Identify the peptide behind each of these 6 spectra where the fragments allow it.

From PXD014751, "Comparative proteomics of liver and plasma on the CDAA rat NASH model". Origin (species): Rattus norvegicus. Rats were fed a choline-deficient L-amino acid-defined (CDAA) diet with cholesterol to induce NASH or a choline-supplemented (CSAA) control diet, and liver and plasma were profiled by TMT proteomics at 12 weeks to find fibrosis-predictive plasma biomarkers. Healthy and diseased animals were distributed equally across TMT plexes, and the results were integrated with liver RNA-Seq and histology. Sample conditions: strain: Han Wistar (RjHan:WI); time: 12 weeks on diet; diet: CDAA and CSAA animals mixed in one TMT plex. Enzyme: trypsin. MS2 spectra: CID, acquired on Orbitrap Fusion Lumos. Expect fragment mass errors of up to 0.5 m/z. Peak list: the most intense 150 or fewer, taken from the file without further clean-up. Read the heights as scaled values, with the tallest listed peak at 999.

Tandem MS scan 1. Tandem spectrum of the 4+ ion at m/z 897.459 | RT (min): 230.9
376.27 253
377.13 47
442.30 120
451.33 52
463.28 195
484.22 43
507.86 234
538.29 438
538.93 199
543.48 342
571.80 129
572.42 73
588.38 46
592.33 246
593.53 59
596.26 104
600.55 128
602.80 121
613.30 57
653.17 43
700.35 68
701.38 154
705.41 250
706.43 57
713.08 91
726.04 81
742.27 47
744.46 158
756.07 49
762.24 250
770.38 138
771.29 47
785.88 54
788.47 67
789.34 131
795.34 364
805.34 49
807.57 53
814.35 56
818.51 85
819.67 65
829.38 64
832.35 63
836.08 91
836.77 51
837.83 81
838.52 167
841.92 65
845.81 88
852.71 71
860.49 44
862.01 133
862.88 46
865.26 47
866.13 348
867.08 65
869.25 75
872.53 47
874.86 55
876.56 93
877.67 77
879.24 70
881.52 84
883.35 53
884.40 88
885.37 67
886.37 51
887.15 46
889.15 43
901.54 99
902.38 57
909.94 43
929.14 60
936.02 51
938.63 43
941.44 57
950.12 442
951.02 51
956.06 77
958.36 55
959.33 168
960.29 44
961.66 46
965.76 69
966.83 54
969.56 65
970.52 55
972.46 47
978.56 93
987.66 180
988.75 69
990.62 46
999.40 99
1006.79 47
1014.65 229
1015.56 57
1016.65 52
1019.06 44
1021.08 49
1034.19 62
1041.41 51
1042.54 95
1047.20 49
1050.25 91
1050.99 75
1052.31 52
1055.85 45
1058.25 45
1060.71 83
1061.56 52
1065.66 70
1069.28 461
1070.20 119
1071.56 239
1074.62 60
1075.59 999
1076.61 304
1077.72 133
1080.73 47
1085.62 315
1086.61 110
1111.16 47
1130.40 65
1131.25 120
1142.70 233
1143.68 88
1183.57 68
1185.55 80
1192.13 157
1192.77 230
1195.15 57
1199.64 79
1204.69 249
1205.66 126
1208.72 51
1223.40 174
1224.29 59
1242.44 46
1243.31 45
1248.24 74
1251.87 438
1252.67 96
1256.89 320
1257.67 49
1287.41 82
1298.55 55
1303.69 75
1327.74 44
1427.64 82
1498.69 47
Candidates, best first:
#1 (tmt)-SSPSLSILAGGQC(cam)NESVGYFVEPC(cam)IIESK(tmt) (confidence 0.99)
Explained peaks: 376.27 -> y1 | 463.28 -> y2 | 592.33 -> y3 | 705.41 -> y4 | 818.51 -> y5 | 978.56 -> y6 | 1075.59 -> y7 | 538.29 -> y7(2+) | 1204.69 -> y8 | 602.80 -> y8(2+) | 1303.69 -> y9 | 726.04 -> y10(2+) | 836.08 -> y12(2+) | 1223.40 -> y19(2+) | 1251.87 -> y20(2+) | 1287.41 -> y21(2+) | 588.38 -> b4 | 701.38 -> b5 | 788.47 -> b6 | 901.54 -> b7 | 1014.65 -> b8 | 1085.62 -> b9 | 543.48 -> b9(2+) | 1199.64 -> b11 | 1327.74 -> b12 | 866.13 -> b15(2+) | 987.66 -> b18(2+) | 1069.28 -> b19(2+) | 1192.13 -> b21(2+) | 1256.89 -> b22(2+) | 770.38 -> b6-H2O | 950.12 -> b17-H2O(2+) | 1142.70 -> b10 or b20(2+) | 377.13 -> y1 M+1 | 593.53 -> y3 M+1 | 706.43 -> y4 M+1 | 771.29 -> b6-H2O M+1 | 902.38 -> b7 M+1 | 1015.56 -> b8 M+1 | 1076.61 -> y7 M+1 | 1086.61 -> b9 M+1 | 1205.66 -> y8 M+1

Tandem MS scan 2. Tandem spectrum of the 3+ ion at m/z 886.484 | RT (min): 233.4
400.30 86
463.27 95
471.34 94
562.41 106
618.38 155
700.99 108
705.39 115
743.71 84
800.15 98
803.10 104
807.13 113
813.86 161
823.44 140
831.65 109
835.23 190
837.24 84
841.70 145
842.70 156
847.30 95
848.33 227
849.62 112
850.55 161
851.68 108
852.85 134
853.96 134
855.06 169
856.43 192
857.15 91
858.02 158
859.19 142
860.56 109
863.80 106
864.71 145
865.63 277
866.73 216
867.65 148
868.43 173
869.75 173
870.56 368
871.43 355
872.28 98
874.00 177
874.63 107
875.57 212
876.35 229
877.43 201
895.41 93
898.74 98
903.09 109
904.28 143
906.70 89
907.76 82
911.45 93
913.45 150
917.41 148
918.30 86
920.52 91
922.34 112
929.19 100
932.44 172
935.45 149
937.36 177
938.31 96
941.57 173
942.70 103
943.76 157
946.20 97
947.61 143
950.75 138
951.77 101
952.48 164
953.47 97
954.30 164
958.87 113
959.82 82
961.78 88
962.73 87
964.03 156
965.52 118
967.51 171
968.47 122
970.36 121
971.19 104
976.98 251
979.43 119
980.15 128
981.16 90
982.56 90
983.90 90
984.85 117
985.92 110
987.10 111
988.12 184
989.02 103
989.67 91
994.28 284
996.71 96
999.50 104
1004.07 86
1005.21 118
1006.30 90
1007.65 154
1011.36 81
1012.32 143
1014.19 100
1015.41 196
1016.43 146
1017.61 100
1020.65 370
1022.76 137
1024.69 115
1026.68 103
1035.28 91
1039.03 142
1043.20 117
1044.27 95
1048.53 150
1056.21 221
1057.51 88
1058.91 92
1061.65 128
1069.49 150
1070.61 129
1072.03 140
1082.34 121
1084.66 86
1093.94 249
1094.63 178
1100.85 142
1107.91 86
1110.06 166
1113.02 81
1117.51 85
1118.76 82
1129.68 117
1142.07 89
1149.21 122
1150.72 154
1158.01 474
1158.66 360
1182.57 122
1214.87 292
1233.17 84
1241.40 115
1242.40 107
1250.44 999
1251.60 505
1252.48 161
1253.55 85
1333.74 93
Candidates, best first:
#1 (tmt)-IGAFSYGSGLAASFFSFRVSK(tmt) (confidence 0.99)
Explained peaks: 463.27 -> y2 | 562.41 -> y3 | 865.63 -> y5 | 952.48 -> y6 | 1333.74 -> y9 | 1020.65 -> y17(2+) | 1129.68 -> y19(2+) | 1158.01 -> y20(2+) | 400.30 -> b2 | 471.34 -> b3 | 618.38 -> b4 | 705.39 -> b5 | 868.43 -> b6 | 1069.49 -> b9 | 1182.57 -> b10 | 953.47 -> y6 M+1 | 1070.61 -> b9 M+1

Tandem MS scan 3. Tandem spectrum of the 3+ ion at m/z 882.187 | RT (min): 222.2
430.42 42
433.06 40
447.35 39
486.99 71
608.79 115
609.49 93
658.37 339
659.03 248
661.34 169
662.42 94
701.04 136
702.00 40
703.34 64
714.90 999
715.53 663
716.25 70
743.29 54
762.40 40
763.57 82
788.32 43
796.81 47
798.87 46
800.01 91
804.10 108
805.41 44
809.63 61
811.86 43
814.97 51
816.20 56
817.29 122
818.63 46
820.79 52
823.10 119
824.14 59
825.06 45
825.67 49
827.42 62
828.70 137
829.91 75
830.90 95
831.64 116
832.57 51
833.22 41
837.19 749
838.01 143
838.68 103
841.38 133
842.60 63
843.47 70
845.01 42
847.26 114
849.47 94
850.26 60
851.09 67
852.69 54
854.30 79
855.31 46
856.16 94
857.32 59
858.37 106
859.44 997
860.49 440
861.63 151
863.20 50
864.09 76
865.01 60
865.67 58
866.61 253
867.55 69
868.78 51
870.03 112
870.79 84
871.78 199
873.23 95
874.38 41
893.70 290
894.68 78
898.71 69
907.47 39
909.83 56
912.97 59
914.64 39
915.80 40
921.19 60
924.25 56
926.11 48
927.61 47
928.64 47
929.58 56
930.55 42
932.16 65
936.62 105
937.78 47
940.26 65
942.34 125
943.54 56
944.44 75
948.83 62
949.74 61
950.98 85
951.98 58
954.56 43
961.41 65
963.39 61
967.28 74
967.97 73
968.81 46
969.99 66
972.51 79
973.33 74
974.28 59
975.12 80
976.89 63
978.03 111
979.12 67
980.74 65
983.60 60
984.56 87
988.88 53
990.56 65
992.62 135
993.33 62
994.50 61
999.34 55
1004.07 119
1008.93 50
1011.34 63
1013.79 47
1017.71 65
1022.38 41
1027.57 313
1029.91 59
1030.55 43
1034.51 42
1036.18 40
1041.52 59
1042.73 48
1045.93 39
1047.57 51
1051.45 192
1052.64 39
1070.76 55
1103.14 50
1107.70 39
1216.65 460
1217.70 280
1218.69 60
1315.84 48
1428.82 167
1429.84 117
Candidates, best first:
#1 (tmt)-K(tmt)LVELC(cam)NLPFLPTPMGK(tmt) (confidence 0.99)
Explained peaks: 661.34 -> y4 | 762.40 -> y5 | 859.44 -> y6 | 972.51 -> y7 | 1216.65 -> y9 | 608.79 -> y9(2+) | 928.64 -> b4 | 1315.84 -> b7 | 658.37 -> b7(2+) | 1428.82 -> b8 | 714.90 -> b8(2+) | 763.57 -> b9(2+) | 837.19 -> b10(2+) | 893.70 -> b11(2+) | 942.34 -> b12(2+) | 992.62 -> b13(2+) | 841.38 -> y6-H2O | 662.42 -> y4 M+1 | 860.49 -> y6 M+1 | 1217.70 -> y9 M+1 | 1429.84 -> b8 M+1

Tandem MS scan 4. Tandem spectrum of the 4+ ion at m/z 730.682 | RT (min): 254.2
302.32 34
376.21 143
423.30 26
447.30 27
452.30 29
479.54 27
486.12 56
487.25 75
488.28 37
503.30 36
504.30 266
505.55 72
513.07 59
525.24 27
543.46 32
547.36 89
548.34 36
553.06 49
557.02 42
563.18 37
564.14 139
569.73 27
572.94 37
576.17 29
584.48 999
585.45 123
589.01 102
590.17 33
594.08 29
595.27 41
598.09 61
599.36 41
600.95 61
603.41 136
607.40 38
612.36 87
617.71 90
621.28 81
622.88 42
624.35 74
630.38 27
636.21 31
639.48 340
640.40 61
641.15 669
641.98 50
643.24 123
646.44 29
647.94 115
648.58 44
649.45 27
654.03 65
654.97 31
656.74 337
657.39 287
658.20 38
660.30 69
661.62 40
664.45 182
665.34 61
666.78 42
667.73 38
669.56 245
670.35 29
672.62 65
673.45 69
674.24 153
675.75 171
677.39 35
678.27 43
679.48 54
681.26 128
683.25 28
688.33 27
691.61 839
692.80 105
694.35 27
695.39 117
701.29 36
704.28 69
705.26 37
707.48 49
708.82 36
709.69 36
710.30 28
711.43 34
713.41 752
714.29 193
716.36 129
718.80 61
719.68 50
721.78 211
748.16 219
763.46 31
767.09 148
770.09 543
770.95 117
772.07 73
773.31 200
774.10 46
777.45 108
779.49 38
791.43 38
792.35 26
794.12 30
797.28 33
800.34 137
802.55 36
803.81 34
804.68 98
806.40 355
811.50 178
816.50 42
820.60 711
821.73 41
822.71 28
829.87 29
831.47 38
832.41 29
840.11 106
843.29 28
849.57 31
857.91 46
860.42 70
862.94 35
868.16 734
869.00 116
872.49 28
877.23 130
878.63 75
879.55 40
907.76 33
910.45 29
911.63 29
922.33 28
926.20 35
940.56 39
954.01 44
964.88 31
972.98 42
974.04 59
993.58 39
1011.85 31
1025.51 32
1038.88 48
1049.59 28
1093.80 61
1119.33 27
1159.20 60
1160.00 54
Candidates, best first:
#1 (tmt)-LQNPDLDSEALLTLPLLQLVQK(tmt) (confidence 0.99)
Explained peaks: 376.21 -> y1 | 504.30 -> y2 | 603.41 -> y3 | 716.36 -> y4 | 584.48 -> y8(2+) | 641.15 -> y9(2+) | 691.61 -> y10(2+) | 748.16 -> y11(2+) | 804.68 -> y12(2+) | 840.11 -> y13(2+) | 910.45 -> b6 | 1025.51 -> b7 | 713.41 -> b11(2+) | 770.09 -> b12(2+) | 820.60 -> b13(2+) | 877.23 -> b14(2+) | 664.45 -> b4-H2O | 811.50 -> b13-H2O(2+) | 868.16 -> b14-H2O(2+)

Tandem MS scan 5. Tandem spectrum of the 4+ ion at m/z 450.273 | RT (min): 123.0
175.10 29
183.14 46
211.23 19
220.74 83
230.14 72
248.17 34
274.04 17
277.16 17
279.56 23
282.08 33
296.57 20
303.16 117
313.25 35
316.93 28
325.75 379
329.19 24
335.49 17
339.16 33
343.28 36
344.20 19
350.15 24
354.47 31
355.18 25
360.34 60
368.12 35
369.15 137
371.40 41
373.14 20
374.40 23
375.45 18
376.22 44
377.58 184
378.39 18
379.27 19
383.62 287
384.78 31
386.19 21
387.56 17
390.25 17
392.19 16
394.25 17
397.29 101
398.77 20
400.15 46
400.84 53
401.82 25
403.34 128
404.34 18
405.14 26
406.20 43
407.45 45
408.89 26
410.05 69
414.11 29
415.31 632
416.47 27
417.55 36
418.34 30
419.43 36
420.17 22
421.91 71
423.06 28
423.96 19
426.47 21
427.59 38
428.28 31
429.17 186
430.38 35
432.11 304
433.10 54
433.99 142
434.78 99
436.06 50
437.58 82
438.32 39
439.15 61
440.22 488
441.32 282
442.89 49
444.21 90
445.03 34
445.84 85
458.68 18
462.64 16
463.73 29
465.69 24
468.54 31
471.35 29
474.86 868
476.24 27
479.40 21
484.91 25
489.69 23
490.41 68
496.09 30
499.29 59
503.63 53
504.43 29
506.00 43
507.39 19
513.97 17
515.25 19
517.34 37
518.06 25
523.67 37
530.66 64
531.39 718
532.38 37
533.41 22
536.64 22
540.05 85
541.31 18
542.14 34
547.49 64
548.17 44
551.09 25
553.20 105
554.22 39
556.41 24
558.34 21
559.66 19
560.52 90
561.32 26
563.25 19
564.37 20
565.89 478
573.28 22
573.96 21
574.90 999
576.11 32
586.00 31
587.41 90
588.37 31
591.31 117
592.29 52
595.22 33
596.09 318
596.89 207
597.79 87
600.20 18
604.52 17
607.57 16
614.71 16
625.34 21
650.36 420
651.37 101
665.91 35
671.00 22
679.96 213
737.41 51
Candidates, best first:
#1 (tmt)-VFDK(tmt)LSPLHQR (confidence 0.99)
Explained peaks: 175.10 -> y1 | 303.16 -> y2 | 440.22 -> y3 | 220.74 -> y3(2+) | 553.20 -> y4 | 650.36 -> y5 | 325.75 -> y5(2+) | 737.41 -> y6 | 369.15 -> y6(2+) | 403.34 -> y8(3+) | 329.19 -> b1 | 591.31 -> b3 | 474.86 -> b4(2+) | 531.39 -> b5(2+) | 574.90 -> b6(2+) | 679.96 -> b8(2+) | 565.89 -> b6-H2O(2+) | 445.84 -> prec-H2O(4+) | 554.22 -> y4 M+1 | 592.29 -> b3 M+1 | 651.37 -> y5 M+1

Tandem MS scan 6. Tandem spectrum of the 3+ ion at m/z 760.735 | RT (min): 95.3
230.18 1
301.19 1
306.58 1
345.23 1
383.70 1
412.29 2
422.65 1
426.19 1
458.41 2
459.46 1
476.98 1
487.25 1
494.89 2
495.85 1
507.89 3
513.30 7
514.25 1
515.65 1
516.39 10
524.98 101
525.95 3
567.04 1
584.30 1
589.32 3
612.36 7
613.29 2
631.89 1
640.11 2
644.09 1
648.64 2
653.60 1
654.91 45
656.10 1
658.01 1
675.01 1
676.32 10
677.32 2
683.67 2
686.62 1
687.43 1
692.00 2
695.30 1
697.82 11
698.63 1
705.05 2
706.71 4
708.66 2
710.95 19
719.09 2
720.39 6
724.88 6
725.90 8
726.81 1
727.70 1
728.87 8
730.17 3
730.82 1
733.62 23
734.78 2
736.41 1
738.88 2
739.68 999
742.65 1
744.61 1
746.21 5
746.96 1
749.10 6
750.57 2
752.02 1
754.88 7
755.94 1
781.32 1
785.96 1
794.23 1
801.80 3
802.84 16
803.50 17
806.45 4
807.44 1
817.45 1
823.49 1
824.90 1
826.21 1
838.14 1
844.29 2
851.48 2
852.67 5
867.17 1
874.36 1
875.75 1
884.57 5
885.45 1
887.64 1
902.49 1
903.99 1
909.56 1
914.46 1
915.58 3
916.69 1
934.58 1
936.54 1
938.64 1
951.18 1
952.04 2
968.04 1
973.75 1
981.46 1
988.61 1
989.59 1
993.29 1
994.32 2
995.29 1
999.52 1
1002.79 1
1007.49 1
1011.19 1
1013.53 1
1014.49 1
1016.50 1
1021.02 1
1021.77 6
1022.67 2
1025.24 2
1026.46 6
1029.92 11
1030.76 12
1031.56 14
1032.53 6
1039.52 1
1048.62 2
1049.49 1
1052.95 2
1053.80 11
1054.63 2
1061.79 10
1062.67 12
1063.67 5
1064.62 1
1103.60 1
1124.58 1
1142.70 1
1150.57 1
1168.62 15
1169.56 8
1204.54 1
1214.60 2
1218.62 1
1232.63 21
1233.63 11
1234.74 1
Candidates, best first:
#1 (ac)-M(ox)EK(tmt)PAASTEPQGPRPALGR (confidence 0.60)
#2 anything else (confidence 0.40)
Explained peaks: 524.98 -> y10(2+) | 654.91 -> y17(3+) | 1232.63 -> b9 | 1233.63 -> b9 M+1